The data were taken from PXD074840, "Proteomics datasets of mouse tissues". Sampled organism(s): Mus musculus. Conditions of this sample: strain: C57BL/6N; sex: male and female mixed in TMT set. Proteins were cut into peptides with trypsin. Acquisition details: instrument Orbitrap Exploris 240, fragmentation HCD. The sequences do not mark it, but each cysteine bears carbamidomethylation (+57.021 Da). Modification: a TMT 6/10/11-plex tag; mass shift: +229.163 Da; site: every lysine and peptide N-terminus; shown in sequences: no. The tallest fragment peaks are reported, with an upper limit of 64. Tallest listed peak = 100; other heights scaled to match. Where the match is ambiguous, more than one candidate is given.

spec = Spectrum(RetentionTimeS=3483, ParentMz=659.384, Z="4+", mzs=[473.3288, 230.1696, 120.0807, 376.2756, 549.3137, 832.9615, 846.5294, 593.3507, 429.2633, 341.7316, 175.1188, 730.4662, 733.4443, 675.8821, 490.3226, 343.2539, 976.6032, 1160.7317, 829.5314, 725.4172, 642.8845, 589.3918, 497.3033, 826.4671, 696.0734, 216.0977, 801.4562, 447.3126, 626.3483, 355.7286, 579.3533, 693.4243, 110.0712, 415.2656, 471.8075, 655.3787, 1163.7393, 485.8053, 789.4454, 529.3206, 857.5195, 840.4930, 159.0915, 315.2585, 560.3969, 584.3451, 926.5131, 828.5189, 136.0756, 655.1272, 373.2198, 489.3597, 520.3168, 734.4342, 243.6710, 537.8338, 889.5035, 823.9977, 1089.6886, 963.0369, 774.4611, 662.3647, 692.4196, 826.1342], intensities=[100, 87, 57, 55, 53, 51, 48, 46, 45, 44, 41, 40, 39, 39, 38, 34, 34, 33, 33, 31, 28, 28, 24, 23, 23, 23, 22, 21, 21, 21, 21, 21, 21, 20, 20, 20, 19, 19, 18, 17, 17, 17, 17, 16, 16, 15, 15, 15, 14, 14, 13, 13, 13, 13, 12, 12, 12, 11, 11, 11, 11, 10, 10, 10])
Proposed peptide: RQPVFISQVVTEKDFLNR (prob. 99%)
Modifications: only the fixed ones | Molecular formula: C114[13C]8H198N30[15N]2O32 | Monoisotopic mass: 2633.5059 Da | Matched intensity: 46% | Bonds covered: 9 of 17 | Protein's organism: Mus musculus
Fragment annotation: tag ion 230.1696, F immonium 120.0807, y4+ 549.3137, y12++ 832.9615, b8++ 593.3507, b5++ 429.2633, y1+ 175.1188, y9++ 675.8821, y10++ 725.4172, b9++ 642.8845, b2-NH3+ 497.3033, b14+++ 696.0734, y8++ 626.3483, b4++ 355.7286, b4-NH3+ 693.4243, precursor-NH3++++ M+1 655.3787, b6++ 485.8053, y11++ 789.4454, b7++ 529.3206, b5+ 857.5195, b5-NH3+ 840.4930, b8-H2O++ 584.3451, precursor-NH3++++ 655.1272, b7-H2O++ 520.3168, b11-NH3++ 734.4342, y13++ 889.5035, y14++ 963.0369, b10++ 692.4196
Likely also present: LFVGSIPK, charge 2, m/z 659.93; its peaks: y1+ 376.2756, y2+ 473.3288, b2+ 490.3226, b3+ 589.3918, y5+ 730.4662, b5+ 733.4443, y6+ 829.5314, b6+ 846.5294, y7+ 976.6032